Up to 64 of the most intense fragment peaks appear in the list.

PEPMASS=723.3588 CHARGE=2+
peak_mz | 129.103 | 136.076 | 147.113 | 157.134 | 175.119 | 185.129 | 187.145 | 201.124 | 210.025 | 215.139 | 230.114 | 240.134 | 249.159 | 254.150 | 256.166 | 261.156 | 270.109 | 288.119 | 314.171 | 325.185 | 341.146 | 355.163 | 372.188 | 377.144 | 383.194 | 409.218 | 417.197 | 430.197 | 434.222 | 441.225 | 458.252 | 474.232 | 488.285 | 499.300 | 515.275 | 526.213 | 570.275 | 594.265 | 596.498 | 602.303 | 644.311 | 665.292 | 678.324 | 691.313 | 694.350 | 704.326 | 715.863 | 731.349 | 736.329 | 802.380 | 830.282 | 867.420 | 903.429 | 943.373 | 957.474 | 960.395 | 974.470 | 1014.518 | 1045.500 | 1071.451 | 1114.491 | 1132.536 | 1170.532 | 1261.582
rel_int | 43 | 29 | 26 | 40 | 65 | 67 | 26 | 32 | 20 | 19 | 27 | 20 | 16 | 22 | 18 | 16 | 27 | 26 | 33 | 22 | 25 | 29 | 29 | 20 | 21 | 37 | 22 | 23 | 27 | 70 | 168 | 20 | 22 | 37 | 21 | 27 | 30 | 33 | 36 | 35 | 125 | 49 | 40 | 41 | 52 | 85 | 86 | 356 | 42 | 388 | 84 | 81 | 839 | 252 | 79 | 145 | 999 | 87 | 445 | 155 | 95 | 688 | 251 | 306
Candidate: LAESAATASGEPWR
Probability correct: 99%
Calculated mass: 1444.6947 Da; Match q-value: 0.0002; Protein: AB hydrolase-1 domain-containing protein (PPAR00522_LOCUS13068, A0A7S0YI64); Position in protein: 88-101
Assignments:
m/z 974.470: y9
m/z 903.429: y8
m/z 1132.536: y11
m/z 1045.500: y10
m/z 731.349: y6
m/z 1261.582: y12
m/z 458.252: y3
m/z 644.311: y5
m/z 441.225: y3-17
m/z 185.129: b2
m/z 175.119: y1
m/z 157.134: a2
m/z 314.171: b3
m/z 570.275: y4-17
m/z 270.109: int. AES-18
m/z 230.114: int. SAA
m/z 288.119: int. AES
m/z 383.194: b4-18

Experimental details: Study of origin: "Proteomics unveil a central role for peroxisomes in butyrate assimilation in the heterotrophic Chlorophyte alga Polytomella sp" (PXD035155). Origin (species): Polytomella sp. SAG 198.80. Sample details: strain: SAG 198.80; material: cells; medium: HAP medium with acetate (1 gC/L); time: exponential growth phase. For digestion, trypsin was used. Acquisition was done on Q Exactive HF.